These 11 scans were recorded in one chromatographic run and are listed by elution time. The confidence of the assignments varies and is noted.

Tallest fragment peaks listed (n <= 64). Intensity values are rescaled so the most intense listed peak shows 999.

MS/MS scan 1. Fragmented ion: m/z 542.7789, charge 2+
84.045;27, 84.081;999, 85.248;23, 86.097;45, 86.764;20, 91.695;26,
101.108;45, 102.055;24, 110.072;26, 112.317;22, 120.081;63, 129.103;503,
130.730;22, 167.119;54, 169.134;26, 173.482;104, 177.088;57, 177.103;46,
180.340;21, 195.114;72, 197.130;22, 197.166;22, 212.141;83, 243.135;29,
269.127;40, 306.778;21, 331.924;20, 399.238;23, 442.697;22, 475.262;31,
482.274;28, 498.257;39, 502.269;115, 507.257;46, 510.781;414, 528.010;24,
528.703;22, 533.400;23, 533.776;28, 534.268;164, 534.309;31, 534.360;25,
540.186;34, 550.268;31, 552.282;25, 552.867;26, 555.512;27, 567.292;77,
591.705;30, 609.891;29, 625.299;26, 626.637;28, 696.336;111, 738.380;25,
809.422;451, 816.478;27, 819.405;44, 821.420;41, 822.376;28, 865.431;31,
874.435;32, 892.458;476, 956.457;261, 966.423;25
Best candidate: KM[+15.9949]LERSFSA - 95%
Fragment annotation: 84.045 (E-H2O immonium), 84.081 (K-NH3 immonium), 86.097 (L/I immonium), 101.108 (a1+), 102.055 (E immonium), 120.081 (F immonium), 177.088 (y2+), 212.141 (b2-CH4SO+), 399.238 (int(LER)), 498.257 (b8++), 510.781 (parent-CH4SO++), 533.776 (parent-H2O++), 534.268 (parent-NH3++), 550.268 (y5-NH3+), 567.292 (y5+), 696.336 (y6+), 809.422 (y7+), 892.458 (y8-CH4SO+), 956.457 (y8+)

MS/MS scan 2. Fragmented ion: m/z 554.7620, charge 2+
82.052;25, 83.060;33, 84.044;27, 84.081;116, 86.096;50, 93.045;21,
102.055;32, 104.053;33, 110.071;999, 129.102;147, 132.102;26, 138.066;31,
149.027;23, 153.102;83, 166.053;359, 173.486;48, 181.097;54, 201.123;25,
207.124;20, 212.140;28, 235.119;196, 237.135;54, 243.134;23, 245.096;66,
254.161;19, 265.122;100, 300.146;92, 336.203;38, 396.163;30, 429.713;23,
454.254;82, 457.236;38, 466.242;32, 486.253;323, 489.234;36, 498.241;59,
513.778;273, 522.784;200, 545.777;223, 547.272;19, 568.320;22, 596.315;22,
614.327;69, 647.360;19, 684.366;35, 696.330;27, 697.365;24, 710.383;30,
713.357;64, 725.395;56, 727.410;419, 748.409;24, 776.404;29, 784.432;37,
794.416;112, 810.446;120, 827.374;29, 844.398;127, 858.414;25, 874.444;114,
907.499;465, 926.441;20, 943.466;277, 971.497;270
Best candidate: KLDNNQMVM[+15.9949] - 70%
Fragment annotation: 84.044 (Q-NH3 immonium), 84.081 (K-NH3 immonium), 86.096 (L/I immonium), 102.055 (y1-CH4SO+), 104.053 (M immonium), 166.053 (y1+), 201.123 (y2-CH4SO+), 265.122 (y2+), 396.163 (y3+), 696.330 (b6-NH3+), 713.357 (b6+), 827.374 (b7-NH3+), 844.398 (b7+), 926.441 (b8-NH3+), 943.466 (b8+)

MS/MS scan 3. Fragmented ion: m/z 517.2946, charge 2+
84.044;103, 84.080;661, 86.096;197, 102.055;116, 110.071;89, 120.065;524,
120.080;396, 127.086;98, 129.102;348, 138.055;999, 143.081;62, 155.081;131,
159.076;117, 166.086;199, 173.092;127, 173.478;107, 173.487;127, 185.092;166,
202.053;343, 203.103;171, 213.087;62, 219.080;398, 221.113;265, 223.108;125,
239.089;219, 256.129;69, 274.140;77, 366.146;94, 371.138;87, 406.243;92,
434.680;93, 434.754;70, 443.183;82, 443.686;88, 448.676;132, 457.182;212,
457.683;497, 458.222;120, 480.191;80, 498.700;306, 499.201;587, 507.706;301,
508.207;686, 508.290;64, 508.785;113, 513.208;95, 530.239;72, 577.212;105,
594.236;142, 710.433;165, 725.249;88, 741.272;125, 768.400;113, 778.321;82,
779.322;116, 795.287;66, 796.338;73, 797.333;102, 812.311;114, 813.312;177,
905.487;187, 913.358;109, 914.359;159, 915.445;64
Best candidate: KPRSLQTGF - 70%
Fragment annotation: 84.044 (Q-NH3 immonium), 84.080 (K-NH3 immonium), 86.096 (L/I immonium), 120.080 (F immonium), 166.086 (y1+), 223.108 (y2+), 406.243 (b7++), 434.754 (b8++), 508.290 (parent-H2O++), 508.785 (parent-NH3++), 710.433 (b6+), 905.487 (y8+)

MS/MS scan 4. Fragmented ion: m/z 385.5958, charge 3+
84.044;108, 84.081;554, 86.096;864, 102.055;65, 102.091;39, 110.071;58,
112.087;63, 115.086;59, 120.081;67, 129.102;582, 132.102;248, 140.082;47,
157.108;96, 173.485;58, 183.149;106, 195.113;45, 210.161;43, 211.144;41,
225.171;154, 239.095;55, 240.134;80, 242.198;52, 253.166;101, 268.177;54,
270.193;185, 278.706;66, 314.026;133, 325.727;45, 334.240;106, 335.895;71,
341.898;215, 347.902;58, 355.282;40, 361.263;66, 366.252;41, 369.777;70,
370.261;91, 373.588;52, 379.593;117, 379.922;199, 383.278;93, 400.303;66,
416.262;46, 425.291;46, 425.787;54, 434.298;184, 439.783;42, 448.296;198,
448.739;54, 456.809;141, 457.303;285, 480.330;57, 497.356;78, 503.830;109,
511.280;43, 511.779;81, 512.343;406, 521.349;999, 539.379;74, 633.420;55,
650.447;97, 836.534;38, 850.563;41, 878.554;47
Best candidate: RILRKVEKI - 95%
Fragment annotation: 84.044 (E-H2O immonium), 84.081 (K-NH3 immonium), 86.096 (L/I immonium), 102.055 (E immonium), 112.087 (R-NH3 immonium), 132.102 (y1+), 242.198 (a2+), 253.166 (b2-NH3+), 270.193 (b2+), 325.727 (b5-NH3++), 334.240 (b5++), 355.282 (a3+), 366.252 (b3-NH3+), 379.593 (parent-H2O+++), 379.922 (parent-NH3+++), 383.278 (b3+), 439.783 (b7-NH3++), 448.296 (b7++), 497.356 (int(LRKV)), 503.830 (b8-NH3++), 512.343 (b8++), 539.379 (b4+), 650.447 (b5-NH3+), 878.554 (b7-NH3+)

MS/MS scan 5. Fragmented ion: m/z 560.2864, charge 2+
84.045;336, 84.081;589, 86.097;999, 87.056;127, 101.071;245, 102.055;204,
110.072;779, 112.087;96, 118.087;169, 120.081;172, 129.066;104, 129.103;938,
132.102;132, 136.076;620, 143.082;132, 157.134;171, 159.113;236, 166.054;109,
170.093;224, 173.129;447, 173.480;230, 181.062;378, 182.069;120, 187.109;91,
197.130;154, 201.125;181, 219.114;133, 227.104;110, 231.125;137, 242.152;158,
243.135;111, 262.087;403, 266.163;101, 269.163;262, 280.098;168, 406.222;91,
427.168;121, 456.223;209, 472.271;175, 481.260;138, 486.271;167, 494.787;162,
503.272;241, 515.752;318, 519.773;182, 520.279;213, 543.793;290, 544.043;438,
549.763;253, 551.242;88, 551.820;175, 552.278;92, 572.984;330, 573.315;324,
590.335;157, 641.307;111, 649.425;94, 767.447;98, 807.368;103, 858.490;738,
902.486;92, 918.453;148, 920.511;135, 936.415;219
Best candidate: NM[+15.9949]PEILHHL - 45%
Fragment annotation: 84.045 (E-H2O immonium), 86.097 (L/I immonium), 87.056 (a1+), 102.055 (E immonium), 110.072 (H immonium), 132.102 (y1+), 262.087 (b2+), 269.163 (y2+), 406.222 (y3+), 503.272 (y8++), 590.335 (int(PEILH)), 858.490 (y7+)

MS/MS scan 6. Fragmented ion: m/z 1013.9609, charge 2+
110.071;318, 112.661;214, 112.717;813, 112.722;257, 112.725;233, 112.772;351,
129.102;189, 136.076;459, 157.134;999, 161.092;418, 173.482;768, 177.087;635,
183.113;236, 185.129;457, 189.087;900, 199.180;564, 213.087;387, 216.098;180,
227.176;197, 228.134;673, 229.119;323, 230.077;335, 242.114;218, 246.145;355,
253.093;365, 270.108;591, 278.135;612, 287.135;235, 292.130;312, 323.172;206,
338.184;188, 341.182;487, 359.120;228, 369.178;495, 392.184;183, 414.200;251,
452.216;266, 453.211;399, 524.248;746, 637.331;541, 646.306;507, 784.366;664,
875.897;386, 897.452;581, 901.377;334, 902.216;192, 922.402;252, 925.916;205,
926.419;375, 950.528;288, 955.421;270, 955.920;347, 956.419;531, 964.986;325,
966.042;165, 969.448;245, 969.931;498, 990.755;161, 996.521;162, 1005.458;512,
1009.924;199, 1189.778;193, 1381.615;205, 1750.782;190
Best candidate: no reliable match

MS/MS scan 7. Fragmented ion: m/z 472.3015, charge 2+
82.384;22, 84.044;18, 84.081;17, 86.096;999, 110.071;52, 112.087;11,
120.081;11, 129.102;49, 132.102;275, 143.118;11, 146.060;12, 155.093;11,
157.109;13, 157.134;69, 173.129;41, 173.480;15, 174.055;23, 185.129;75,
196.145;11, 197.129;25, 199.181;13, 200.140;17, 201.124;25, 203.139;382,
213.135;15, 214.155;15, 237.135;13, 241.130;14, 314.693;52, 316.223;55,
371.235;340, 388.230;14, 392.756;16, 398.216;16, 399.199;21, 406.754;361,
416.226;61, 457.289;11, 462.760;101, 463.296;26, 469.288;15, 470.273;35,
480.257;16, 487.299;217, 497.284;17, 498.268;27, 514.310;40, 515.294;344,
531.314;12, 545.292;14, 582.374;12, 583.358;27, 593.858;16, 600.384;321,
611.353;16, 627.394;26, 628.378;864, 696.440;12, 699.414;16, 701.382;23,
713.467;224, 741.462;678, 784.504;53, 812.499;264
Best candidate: RTASVIIAL - 90%
Fragment annotation: 86.096 (L/I immonium), 112.087 (R-NH3 immonium), 132.102 (y1+), 185.129 (y2-H2O+), 203.139 (y2+), 241.130 (b2-NH3+), 314.693 (b6++), 316.223 (y3+), 371.235 (b7++), 388.230 (a4+), 398.216 (b4-H2O+), 399.199 (b4-NH3+), 406.754 (b8++), 416.226 (b4+), 463.296 (parent-H2O++), 487.299 (a5+), 497.284 (b5-H2O+), 498.268 (b5-NH3+), 515.294 (b5+), 600.384 (a6+), 611.353 (b6-NH3+), 628.378 (b6+), 713.467 (a7+), 741.462 (b7+), 784.504 (a8+), 812.499 (b8+)

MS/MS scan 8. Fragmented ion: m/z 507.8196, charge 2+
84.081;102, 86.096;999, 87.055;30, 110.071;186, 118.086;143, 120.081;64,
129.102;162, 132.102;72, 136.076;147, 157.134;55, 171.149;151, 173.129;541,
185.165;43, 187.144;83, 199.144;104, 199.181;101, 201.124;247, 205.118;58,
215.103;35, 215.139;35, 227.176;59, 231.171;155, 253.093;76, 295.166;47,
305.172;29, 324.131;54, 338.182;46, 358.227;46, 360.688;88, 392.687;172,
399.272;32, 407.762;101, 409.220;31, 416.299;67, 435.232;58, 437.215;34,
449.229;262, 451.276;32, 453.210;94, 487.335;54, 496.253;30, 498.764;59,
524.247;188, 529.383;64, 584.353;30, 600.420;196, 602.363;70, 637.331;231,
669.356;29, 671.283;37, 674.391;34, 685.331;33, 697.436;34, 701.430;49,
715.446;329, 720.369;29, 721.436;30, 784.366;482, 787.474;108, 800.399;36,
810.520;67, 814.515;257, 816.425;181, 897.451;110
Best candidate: VTVDALRKL - 50% / SLVDAIKRL - 40%
Fragment annotation, assuming the first: 84.081 (K-NH3 immonium), 86.096 (L/I immonium), 132.102 (y1+), 173.129 (a2+), 201.124 (b2+), 358.227 (y6++), 399.272 (y3-NH3+), 407.762 (y7++), 416.299 (y3+), 529.383 (y4+), 600.420 (y5+), 697.436 (y6-H2O+), 715.446 (y6+), 814.515 (y7+)
Looks chimeric with: SLHDAIM[+15.9949]IV [z=2] - 118.086 (y1+), 231.171 (y2+), 338.182 (b3+), 453.210 (b4+), 524.247 (b5+), 637.331 (b6+), 784.366 (b7+), 897.451 (b8+)

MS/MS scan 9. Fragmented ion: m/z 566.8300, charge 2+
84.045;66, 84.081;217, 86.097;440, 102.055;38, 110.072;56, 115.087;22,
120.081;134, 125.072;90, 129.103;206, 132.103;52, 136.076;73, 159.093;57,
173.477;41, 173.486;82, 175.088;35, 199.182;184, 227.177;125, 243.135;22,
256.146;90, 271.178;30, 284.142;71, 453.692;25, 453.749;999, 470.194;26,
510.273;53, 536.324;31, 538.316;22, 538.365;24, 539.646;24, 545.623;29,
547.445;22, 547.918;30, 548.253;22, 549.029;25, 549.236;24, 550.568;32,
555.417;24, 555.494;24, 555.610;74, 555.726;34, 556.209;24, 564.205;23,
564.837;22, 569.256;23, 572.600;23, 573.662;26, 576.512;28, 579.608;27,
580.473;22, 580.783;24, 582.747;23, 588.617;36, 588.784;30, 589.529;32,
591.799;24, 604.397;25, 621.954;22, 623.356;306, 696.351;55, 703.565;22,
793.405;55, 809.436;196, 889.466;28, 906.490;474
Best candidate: ILPWSTFRL - 95%
Fragment annotation: 86.097 (L/I immonium), 120.081 (F immonium), 132.103 (y1+), 159.093 (W immonium), 199.182 (a2+), 227.177 (b2+), 256.146 (int(PW-CO)), 271.178 (y2-NH3+), 284.142 (int(PW)), 453.749 (y7++), 536.324 (y4+), 623.356 (y5+), 809.436 (y6+), 889.466 (y7-NH3+), 906.490 (y7+)

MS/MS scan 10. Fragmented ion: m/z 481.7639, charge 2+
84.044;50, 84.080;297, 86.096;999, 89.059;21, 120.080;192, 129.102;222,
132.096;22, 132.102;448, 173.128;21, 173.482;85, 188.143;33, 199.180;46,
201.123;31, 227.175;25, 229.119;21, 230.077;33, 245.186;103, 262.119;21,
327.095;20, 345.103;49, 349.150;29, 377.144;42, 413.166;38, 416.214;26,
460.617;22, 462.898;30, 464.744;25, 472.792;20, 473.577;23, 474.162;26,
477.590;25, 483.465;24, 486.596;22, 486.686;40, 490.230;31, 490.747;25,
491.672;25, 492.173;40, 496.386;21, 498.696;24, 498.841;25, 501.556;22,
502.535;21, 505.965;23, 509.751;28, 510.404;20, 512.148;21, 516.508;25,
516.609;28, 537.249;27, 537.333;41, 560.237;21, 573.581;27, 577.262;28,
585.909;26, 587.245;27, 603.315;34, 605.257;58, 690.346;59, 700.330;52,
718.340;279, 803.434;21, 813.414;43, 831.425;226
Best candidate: unassigned

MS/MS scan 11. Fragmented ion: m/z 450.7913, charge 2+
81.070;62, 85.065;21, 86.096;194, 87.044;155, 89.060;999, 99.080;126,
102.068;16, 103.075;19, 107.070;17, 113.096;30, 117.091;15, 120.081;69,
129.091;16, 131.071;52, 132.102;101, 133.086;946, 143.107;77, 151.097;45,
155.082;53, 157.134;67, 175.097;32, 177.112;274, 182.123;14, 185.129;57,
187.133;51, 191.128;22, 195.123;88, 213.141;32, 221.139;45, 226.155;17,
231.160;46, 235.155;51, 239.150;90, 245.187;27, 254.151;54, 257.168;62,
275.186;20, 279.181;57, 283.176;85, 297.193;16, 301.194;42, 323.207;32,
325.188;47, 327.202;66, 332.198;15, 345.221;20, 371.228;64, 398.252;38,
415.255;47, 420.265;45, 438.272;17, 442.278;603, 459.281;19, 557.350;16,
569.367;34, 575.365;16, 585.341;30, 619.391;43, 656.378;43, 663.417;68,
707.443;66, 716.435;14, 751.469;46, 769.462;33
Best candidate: unidentified

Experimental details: The origin of the sample is Homo sapiens. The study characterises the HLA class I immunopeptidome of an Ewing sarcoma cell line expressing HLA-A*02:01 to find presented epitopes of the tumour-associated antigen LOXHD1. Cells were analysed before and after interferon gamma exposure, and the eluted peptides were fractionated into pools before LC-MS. Data were acquired on peptides that had not been treated with a protease. Instrument and fragmentation method: Orbitrap Fusion, HCD.